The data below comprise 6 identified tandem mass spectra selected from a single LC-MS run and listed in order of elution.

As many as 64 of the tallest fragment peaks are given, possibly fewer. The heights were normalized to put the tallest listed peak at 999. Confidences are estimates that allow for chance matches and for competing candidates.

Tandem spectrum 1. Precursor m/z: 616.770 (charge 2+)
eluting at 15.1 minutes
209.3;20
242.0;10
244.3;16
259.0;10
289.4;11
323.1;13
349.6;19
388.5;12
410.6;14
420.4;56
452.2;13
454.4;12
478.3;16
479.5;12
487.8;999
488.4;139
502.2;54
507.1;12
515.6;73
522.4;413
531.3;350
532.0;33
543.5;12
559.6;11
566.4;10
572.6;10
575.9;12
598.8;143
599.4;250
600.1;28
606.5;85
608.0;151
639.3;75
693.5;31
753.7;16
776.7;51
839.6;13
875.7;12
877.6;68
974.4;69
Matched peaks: 420.4 (y3); 606.5 (y5); 693.5 (y6); 877.6 (y8); 487.8 (y9(2+)); 522.4 (b6-18); 599.4 (a7); 531.3 (y10(2+) or y4-18); 608.0 (parent-18(2+))
ID: GNSPPSSGEAC[+71.0371]R
Probability correct: 90%
Could also be: none found
Species: Homo sapiens

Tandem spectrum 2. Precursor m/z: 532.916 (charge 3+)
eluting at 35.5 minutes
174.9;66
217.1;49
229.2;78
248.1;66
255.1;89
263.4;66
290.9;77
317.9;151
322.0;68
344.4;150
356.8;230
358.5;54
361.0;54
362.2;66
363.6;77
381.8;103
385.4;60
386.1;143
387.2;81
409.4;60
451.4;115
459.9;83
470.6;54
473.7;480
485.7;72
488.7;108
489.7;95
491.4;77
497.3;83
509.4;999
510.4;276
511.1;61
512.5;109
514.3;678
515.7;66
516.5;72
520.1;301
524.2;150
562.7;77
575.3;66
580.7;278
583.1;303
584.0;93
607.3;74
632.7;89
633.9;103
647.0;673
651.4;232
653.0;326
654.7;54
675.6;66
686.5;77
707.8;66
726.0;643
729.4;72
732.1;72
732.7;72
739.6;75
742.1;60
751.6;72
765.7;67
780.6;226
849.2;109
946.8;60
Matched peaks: 651.4 (y6); 780.6 (y7); 385.4 (b3); 514.3 (b4); 409.4 (b6(2+)); 473.7 (b7(2+)); 509.4 (b8(2+)); 583.1 (b9(2+)); 647.0 (b10(2+)); 675.6 (b11(2+)); 726.0 (b12(2+)); 381.8 (y7-18(2+)); 497.3 (b4-17)
ID: RLDEC[+71.0371]EEAFQGTK
Probability correct: 90%
Could also be: none found
Species: Homo sapiens

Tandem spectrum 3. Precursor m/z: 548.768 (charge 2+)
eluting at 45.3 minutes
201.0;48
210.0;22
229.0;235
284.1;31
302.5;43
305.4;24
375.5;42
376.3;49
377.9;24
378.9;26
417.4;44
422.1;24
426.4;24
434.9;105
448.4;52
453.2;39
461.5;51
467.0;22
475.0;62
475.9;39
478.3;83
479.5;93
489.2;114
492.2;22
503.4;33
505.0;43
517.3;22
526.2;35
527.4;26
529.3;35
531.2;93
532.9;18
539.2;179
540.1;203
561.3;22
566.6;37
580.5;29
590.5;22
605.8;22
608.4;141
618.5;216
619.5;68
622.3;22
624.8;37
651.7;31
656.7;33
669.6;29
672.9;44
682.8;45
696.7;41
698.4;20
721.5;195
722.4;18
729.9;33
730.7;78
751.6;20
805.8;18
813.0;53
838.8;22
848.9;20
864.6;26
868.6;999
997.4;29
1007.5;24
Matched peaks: 305.4 (y3); 479.5 (y4); 608.4 (y5); 721.5 (y6); 868.6 (y7); 434.9 (y7(2+)); 376.3 (b3); 618.5 (b5); 540.1 (parent-18(2+)); 619.5 (b5 13C); 722.4 (y6 13C)
ID: VEFLEC[+71.0371]SAK
Probability correct: 90%
Could also be: none found
Species: Homo sapiens

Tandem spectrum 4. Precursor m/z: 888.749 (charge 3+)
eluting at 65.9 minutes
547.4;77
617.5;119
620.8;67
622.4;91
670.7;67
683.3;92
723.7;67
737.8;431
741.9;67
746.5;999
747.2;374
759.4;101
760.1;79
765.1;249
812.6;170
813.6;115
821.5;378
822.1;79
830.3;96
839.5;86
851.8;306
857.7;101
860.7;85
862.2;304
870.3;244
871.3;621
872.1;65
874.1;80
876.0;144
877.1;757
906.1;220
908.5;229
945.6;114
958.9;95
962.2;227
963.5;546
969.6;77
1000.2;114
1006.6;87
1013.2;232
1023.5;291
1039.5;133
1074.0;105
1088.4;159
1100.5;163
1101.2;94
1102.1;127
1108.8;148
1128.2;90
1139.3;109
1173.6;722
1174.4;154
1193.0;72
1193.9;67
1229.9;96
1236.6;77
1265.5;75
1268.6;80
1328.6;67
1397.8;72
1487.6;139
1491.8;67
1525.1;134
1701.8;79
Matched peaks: 622.4 (y5); 908.5 (y8); 1023.5 (y9); 1265.5 (y11); 1491.8 (y13); 746.5 (y13(2+)); 1701.8 (y15); 851.8 (y15(2+)); 958.9 (y17(2+)); 1268.6 (y22(2+)); 862.2 (b7); 963.5 (b8); 1173.6 (b10); 765.1 (b13(2+)); 821.5 (b14(2+)); 945.6 (b8-18); 812.6 (b14-18(2+)); 1013.2 (b18-18(2+)); 1193.0 (b21-18(2+)); 1174.4 (b10 13C)
ID: KLDDYLNTPLPEEIDANTC[+71.0371]GEDK
Probability correct: 90%
Could also be: none found
Species: Homo sapiens

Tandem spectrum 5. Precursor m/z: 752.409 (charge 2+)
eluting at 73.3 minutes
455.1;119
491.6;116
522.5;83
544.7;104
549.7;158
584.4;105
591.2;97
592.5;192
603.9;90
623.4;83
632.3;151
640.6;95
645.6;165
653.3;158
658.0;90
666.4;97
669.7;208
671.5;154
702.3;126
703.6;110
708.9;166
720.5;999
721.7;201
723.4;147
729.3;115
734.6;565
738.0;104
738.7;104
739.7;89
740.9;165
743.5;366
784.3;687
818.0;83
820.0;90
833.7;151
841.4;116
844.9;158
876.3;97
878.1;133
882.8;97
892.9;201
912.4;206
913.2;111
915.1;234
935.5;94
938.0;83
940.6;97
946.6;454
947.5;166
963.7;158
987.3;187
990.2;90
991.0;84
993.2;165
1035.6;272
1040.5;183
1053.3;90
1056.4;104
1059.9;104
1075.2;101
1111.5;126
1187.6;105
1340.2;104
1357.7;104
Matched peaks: 491.6 (y4); 592.5 (y5); 720.5 (y7); 833.7 (y8); 946.6 (y9); 1059.9 (y10); 671.5 (b6); 784.3 (b7); 841.4 (b8); 1187.6 (b11); 1357.7 (b13); 743.5 (parent-18(2+)); 721.7 (y7 13C); 947.5 (y9 13C)
ID: LDTDILLGATC[+71.0371]GLK
Probability correct: 90%
Could also be: none found
Species: Homo sapiens

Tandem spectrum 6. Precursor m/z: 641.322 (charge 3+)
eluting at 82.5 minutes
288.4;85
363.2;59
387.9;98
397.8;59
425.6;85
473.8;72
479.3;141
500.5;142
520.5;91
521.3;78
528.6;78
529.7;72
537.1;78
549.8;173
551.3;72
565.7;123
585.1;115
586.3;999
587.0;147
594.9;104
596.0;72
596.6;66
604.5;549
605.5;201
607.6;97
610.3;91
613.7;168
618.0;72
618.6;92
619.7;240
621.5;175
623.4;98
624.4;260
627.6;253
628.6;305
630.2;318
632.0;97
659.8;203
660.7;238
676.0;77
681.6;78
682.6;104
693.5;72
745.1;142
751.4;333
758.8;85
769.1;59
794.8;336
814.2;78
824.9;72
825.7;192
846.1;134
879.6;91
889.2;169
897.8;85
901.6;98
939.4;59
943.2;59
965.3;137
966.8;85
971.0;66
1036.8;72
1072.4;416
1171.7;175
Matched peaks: 604.5 (y5); 751.4 (y6); 965.3 (y8); 621.5 (y10(2+)); 681.6 (b6); 794.8 (b7); 397.8 (b7(2+)); 479.3 (b8(2+)); 1072.4 (b9); 537.1 (b9(2+)); 1171.7 (b10); 586.3 (b10(2+)); 879.6 (b15-18(2+)); 605.5 (y5 13C)
ID: HGYPLIIYDVFPDAC[+71.0371]K
Probability correct: 90%
Could also be: none found
Species: Homo sapiens

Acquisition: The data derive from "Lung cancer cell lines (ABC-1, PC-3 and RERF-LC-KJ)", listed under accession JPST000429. This one is from Homo sapiens. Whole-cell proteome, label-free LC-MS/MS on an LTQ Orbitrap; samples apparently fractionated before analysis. Digestion enzyme: trypsin. Fragment spectra were generated by CID and measured on LTQ Orbitrap. Fragment masses are of low resolution, good to about 0.5 m/z.